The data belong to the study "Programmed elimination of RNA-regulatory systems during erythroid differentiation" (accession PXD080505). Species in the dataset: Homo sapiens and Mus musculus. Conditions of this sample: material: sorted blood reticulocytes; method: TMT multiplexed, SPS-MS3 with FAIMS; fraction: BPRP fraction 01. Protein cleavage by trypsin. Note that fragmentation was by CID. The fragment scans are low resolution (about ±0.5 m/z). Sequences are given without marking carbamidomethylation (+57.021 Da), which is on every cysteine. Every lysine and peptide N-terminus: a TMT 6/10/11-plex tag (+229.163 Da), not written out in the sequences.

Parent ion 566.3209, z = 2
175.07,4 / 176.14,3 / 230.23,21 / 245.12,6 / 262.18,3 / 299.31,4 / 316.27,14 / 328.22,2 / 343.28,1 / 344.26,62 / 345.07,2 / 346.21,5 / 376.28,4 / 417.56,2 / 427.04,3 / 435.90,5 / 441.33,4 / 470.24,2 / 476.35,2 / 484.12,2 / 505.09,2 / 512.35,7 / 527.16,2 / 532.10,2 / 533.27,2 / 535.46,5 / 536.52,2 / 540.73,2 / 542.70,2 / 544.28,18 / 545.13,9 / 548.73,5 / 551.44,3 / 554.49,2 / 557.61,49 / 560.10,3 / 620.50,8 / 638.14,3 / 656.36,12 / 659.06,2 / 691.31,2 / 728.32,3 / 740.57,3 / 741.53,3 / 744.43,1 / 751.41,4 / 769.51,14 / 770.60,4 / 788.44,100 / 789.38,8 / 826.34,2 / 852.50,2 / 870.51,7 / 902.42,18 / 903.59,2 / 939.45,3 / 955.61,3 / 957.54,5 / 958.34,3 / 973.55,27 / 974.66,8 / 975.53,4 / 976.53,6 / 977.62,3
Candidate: NPAGSITSR (99%)
Formula: C44[13C]4H83N14[15N]O16; Monoisotopic mass: 1130.6247 Da; Error: +2.3 ppm; Cleavages seen: 7 of 8; Protein: Antigen peptide transporter 1 (Tap1, P21958); Precursor neutral mass: 1130.627 Da
Peak assignments:
175.07,4 y1 / 176.14,3 unassigned / 230.23,21 unassigned / 245.12,6 y2-NH3 / 262.18,3 y2 / 299.31,4 unassigned / 316.27,14 a1 / 328.22,2 unassigned / 343.28,1 unassigned / 344.26,62 b1 / 345.07,2 unassigned / 346.21,5 unassigned / 376.28,4 unassigned / 417.56,2 unassigned / 427.04,3 unassigned / 435.90,5 unassigned / 441.33,4 b2 / 470.24,2 unassigned / 476.35,2 unassigned / 484.12,2 unassigned / 505.09,2 unassigned / 512.35,7 b3 / 527.16,2 unassigned / 532.10,2 unassigned / 533.27,2 unassigned / 535.46,5 unassigned / 536.52,2 unassigned / 540.73,2 unassigned / 542.70,2 unassigned / 544.28,18 unassigned / 545.13,9 unassigned / 548.73,5 unassigned / 551.44,3 unassigned / 554.49,2 unassigned / 557.61,49 precursor-H2O^2 / 560.10,3 unassigned / 620.50,8 y6 / 638.14,3 unassigned / 656.36,12 b5 / 659.06,2 unassigned / 691.31,2 unassigned / 728.32,3 unassigned / 740.57,3 unassigned / 741.53,3 unassigned / 744.43,1 unassigned / 751.41,4 b6-H2O / 769.51,14 b6 / 770.60,4 b6+i / 788.44,100 y8 / 789.38,8 y8+i / 826.34,2 unassigned / 852.50,2 b7-H2O / 870.51,7 b7 / 902.42,18 unassigned / 903.59,2 unassigned / 939.45,3 b8-H2O / 955.61,3 unassigned / 957.54,5 b8 / 958.34,3 b8+i / 973.55,27 unassigned / 974.66,8 unassigned / 975.53,4 unassigned / 976.53,6 unassigned / 977.62,3 unassigned